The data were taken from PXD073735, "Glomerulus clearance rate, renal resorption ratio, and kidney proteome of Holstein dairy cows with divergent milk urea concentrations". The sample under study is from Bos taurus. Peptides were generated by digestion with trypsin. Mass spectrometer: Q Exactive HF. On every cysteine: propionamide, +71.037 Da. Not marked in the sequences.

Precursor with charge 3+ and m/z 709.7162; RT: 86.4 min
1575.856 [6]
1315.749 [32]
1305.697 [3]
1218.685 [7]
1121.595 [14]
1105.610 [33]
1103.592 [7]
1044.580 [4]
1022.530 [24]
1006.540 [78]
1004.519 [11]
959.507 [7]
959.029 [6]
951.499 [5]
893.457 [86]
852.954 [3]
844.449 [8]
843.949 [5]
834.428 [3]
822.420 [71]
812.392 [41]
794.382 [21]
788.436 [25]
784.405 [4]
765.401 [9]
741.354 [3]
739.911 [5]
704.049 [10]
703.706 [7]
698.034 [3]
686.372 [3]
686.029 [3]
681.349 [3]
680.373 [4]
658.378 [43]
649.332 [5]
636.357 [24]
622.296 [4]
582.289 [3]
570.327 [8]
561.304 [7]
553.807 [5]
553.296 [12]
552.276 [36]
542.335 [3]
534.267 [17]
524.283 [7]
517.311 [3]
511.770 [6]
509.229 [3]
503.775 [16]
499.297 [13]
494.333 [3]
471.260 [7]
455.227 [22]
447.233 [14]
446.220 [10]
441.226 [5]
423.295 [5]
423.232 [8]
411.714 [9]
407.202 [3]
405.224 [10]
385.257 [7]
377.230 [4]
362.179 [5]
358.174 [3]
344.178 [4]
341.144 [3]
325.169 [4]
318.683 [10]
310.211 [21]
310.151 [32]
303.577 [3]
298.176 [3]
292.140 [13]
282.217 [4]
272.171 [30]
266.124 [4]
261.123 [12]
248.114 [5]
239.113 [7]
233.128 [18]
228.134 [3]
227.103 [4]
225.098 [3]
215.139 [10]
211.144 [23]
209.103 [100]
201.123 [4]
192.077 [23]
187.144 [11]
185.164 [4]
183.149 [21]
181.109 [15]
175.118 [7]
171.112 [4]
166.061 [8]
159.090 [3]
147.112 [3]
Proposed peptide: AHTLEPYPLVIAGEHNIPR (confidence 99%)
Mods: none; Elemental formula: C97H151N27O27; Calculated mass: 2126.1273 Da; Error: -0.2 ppm; Matched intensity: 87%; Cleavages seen: 17 of 18; Protein match: Gamma-glutamylaminecyclotransferase (GGACT, Q0VFX9); Protein positions: 59-77; Taxon: Bos taurus; Residues the ladder does not order: A1-H2
Peak labels: 175.12 (y1), 181.11 (a2), 183.15 (internal-PL-CO), 187.14 (internal-TL-CO), 209.10 (b2), 211.14 (internal-PL), 215.14 (internal-TL), 227.10 (internal-EP), 228.13 (internal-NI), 233.13 (internal-PY-CO), 239.11 (internal-HT), 261.12 (internal-PY), 272.17 (y2), 292.14 (b3-H2O), 310.15 (b3), 310.21 (internal-PLV), 318.68 (y5++), 325.17 (b6++), 358.17 (internal-PYP), 385.26 (y3), 405.22 (b4-H2O), 411.71 (y7++), 423.23 (b4), 423.30 (internal-PLVI), 446.22 (b8-H2O++), 447.23 (y8++), 455.23 (b8++), 471.26 (internal-PYPL), 494.33 (internal-PLVIA), 499.30 (y4), 503.78 (y9++), 511.77 (b9++), 524.28 (a5), 534.27 (b5-H2O), 552.28 (b5), 561.30 (b10++), 570.33 (internal-PYPLV), 636.36 (y5), 649.33 (b6), 658.38 (y12++), 703.71 (precursor-H2O+++), 704.05 (precursor-NH3+++), 739.91 (y13++), 765.40 (y6), 788.44 (y14++), 794.38 (b7-H2O), 812.39 (b7), 822.42 (y7), 843.95 (y15-H2O++), 844.45 (y15-NH3++), 852.95 (y15++), 893.46 (y8), 951.50 (y17-NH3++), 1004.52 (b9-H2O), 1006.54 (y9), 1022.53 (b9), 1103.59 (b10-H2O), 1105.61 (y10), 1121.60 (b10), 1218.69 (y11), 1315.75 (y12), 1575.86 (y14)